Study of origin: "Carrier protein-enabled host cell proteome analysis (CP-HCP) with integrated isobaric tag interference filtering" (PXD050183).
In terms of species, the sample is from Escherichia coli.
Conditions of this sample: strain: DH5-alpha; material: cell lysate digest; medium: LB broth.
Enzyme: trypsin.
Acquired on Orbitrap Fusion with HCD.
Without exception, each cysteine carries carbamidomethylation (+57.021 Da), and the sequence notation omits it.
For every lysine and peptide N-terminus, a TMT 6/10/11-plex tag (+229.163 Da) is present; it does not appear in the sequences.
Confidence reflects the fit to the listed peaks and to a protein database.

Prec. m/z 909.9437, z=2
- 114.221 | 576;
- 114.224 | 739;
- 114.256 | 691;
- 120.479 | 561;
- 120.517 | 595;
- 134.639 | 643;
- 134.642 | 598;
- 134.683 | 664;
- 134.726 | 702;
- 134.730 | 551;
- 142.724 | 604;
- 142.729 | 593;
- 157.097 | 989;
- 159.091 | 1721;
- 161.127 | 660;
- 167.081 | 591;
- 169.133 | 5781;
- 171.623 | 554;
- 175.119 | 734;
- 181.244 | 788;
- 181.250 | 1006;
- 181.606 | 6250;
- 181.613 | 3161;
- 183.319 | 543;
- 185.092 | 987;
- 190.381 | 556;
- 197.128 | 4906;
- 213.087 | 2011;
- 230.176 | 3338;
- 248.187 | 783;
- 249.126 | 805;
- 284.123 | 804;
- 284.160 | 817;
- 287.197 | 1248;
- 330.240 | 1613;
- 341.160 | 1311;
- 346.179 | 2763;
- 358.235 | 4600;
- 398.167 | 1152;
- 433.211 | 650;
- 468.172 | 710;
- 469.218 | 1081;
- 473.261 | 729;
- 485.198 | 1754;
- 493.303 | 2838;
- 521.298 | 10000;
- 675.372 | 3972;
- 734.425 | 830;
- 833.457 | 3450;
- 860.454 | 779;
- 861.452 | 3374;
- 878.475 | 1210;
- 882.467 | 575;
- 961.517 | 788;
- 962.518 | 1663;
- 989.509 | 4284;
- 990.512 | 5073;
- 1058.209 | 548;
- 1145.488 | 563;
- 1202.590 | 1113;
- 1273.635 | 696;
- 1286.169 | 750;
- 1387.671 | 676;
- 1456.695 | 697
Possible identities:
1) GAYPGWQPDANSPVM (0.99)
Modifications: only the fixed ones; Elemental formula: C79[13C]4H120N19[15N]O24S; Mass error: +6.5 ppm; Share of listed intensity explained: 48%; Bonds covered: 9 of 14; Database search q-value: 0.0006; Source protein: Cytosol non-specific dipeptidase (pepD, P15288); Protein positions: 394-408; Taxon: Escherichia coli; Measured neutral mass: 1817.873 Da
Fragment assignments: 159.091 -> immonium W; 249.126 -> y2; 284.160 -> int SPV; 287.197 -> b1; 330.240 -> a2; 341.160 -> int PGW; 346.179 -> y3; 358.235 -> b2; 398.167 -> int PDAN; 433.211 -> y4; 493.303 -> a3; 521.298 -> b3; 675.372 -> b5; 833.457 -> a6; 861.452 -> b6; 961.517 -> a7; 989.509 -> b7; 990.512 -> b7 isotope; 1456.695 -> b12-NH3